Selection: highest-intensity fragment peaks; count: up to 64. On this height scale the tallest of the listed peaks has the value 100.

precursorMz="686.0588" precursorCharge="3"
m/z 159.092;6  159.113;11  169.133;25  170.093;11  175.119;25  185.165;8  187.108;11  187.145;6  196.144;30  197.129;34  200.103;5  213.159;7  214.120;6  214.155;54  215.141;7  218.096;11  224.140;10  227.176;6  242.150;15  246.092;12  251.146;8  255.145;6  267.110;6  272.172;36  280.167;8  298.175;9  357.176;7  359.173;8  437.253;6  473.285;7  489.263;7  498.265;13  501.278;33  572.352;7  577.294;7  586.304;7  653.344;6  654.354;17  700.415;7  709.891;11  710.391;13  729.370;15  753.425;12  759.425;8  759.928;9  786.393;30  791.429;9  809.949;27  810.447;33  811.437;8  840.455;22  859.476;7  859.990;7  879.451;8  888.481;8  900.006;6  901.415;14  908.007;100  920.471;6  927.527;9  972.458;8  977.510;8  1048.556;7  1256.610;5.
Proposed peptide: QIPVTVLQLDNLQVVAQR with a sodium ion in place of a proton (+21.982 Da) (unlocalised), very likely
Peak assignments: 175.119 is y(1); 473.285 is y(4); 572.352 is y(5); 700.415 is y(6); 653.344 is y(11)++; 709.891 is y(12)++; 759.425 is y(13)++; 809.949 is y(14)++; 859.476 is y(15)++; 908.007 is y(16)++; 242.150 is b(2); 224.140 is b(2)-H2O; 214.155 is a(2); 280.167 is int. PVT-H2O; 298.175 is int. PVT; 710.391 is y(12)++ M+1; 759.928 is y(13)++ M+1; 810.447 is y(14)++ M+1

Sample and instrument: The study covers Alteromonas macleodii and Ruegeria pomeroyi DSS-3. Recorded for this sample: strain: DSS-3; material: cells; medium: acetate. Proteins were subjected to digestion with trypsin. Mass spectrometer: Orbitrap Fusion.